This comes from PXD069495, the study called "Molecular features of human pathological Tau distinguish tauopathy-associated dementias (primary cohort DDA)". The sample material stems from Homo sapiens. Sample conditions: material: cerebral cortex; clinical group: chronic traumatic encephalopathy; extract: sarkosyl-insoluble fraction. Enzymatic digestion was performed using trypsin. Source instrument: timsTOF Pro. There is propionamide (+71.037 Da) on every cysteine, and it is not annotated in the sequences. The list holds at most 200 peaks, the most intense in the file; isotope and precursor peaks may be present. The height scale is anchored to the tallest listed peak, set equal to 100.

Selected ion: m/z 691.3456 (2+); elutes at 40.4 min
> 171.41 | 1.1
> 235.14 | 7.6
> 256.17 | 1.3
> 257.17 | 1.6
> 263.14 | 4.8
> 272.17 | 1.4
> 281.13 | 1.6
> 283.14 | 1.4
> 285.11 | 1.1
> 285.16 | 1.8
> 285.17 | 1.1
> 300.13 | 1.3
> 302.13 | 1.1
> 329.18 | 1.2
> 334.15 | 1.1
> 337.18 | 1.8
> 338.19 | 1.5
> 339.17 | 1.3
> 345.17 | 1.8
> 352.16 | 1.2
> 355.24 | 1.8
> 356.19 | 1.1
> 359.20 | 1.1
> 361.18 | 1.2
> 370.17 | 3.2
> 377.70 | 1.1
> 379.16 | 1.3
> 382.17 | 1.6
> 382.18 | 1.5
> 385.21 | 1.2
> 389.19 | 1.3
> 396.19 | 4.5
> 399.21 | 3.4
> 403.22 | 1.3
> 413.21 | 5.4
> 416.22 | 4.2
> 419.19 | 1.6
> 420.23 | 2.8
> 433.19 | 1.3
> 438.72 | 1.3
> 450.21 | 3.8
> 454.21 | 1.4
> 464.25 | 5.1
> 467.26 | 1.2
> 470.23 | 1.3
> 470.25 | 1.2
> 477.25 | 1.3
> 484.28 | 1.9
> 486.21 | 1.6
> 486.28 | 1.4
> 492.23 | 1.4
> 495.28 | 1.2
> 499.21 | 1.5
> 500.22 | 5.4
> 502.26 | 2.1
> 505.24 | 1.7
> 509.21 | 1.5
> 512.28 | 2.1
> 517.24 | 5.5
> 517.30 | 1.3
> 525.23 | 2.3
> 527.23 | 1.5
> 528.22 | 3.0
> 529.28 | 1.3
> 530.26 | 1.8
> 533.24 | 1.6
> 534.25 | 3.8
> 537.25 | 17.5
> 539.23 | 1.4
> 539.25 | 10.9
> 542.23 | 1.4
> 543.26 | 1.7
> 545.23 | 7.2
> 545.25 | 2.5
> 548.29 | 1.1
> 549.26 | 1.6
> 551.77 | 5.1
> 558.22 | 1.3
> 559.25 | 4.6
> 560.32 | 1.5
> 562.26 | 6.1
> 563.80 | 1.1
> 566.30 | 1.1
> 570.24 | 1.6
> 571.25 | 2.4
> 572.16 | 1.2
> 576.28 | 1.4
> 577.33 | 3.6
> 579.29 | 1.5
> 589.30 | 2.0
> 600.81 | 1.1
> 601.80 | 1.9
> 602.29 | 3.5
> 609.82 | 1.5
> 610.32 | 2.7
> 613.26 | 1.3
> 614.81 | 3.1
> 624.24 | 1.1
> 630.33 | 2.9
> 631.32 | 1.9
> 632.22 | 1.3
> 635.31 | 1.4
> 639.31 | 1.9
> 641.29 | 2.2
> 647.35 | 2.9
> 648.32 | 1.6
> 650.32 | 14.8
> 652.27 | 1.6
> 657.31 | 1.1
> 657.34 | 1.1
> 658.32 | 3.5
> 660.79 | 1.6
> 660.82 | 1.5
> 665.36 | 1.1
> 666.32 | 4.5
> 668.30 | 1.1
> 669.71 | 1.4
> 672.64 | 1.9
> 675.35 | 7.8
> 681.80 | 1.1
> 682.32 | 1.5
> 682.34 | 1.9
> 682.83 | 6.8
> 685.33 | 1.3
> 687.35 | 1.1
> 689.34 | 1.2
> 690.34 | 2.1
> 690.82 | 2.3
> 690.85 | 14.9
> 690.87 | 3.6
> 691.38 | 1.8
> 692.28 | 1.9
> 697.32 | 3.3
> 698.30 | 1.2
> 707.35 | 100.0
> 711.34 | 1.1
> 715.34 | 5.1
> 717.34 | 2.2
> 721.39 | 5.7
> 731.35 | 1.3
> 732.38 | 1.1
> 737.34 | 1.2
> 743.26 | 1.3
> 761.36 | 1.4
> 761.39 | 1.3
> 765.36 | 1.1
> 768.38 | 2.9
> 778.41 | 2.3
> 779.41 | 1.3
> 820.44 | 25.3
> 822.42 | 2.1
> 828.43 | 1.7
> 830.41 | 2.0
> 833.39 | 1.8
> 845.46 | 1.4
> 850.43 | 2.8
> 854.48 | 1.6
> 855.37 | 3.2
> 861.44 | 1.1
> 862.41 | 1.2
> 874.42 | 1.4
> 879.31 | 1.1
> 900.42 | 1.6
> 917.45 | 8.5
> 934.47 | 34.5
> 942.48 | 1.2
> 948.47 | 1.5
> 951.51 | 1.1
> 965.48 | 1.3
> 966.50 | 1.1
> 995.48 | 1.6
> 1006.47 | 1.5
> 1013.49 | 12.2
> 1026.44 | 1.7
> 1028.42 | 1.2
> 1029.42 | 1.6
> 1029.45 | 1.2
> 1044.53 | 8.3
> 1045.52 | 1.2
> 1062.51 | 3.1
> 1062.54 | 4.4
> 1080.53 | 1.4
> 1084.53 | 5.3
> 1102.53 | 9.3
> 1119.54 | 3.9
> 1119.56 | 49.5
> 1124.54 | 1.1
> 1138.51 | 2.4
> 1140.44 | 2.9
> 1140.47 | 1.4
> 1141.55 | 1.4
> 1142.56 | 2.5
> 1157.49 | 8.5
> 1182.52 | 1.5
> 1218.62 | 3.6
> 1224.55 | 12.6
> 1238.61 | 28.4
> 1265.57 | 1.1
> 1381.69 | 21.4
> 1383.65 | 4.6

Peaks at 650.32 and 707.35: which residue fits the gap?
Measured gap 57.03 versus residue mass 57.02: a match to glycine (G).

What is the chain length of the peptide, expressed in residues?
A total of 12 residues.

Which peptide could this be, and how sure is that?
1. YVGQNIGLSTCR, confident

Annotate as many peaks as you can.
235.14 a_2; 263.14 b_2; 285.16 int(VGQ); 345.17 y_6-H2O^2+; 356.19 int(QNI); 413.21 int(GQNI); 433.19 y_3-NH3; 450.21 y_3; 537.25 y_4; 545.23 b_5-NH3; 551.77 y_10-NH3^2+; 562.26 b_5; 600.81 y_11-H2O^2+; 609.82 y_11^2+; 650.32 y_5; 657.34 b_6-H2O; 658.32 b_6-NH3; 675.35 b_6; 682.34 p-H2O^2+; 682.83 p-NH3^2+; 689.34 y_6-H2O; 707.35 y_6; 715.34 b_7-NH3; 732.38 b_7; 820.44 y_7; 828.43 b_8-NH3; 845.46 b_8; 917.45 y_8-NH3; 934.47 y_8; 1044.53 y_9-H2O; 1045.52 y_9-NH3; 1062.54 y_9; 1102.53 y_10-NH3; 1119.56 y_10; 1218.62 y_11; 1381.69 p

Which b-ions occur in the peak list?
b2, b5, b6, b7 and b8.

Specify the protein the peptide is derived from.
NmrA-like family domain-containing protein 1 (NMRAL1, Q9HBL8), residues 207 to 218.

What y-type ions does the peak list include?
y3, y4, y5, y6, y7, y8, y9, y10 and y11.